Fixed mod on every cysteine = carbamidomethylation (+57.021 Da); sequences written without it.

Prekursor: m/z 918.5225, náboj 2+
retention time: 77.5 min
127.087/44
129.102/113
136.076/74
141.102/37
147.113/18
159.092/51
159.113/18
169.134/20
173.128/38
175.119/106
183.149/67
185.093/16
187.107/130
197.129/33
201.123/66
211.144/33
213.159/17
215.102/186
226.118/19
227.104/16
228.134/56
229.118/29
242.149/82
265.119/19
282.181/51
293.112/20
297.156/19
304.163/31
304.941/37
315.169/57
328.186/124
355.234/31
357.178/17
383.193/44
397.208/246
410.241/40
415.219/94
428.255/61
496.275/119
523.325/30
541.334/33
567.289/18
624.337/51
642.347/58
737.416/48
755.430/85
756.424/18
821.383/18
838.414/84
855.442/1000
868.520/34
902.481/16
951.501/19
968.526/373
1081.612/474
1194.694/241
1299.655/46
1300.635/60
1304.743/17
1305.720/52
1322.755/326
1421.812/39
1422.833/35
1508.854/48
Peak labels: y1+ (175.12); y7+ (855.44); y8+ (968.53); y9+ (1081.61); y10+ (1194.69); y11+ (1322.76); y12+ (1421.81); y13+ (1508.85); b2+ (215.10); b3+ (328.19); b4+ (415.22); b6+ (642.35); b7+ (755.43); b8+ (868.52); y7-NH3+ (838.41); y8-NH3+ (951.50); y11-NH3+ (1305.72); b4-H2O+ (397.21); b5-H2O+ (496.28); b6-H2O+ (624.34); b7-H2O+ (737.42); a2+ (187.11); LS-CO internal (173.13); IP-CO internal (183.15); LS internal (201.12); IP internal (211.14); VL internal (213.16); PQ internal (226.12); VQ internal (228.13); QI internal (242.15); QII internal (355.23); PQNQV internal (567.29)
Leading candidate: DVLSVQIIIPQNQVNR [99%]
Modifications: none | Calculated mass: 1835.0265 Da | Cleavages seen: 9 of 15 | Species: Dreissena polymorpha | Residues whose order the peaks leave open: D1-V2, P10-N15

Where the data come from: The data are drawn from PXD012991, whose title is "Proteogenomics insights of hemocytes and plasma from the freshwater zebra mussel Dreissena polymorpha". Sample organism: Dreissena polymorpha. Proteins were proteolysed with trypsin. Instrument | Q Exactive.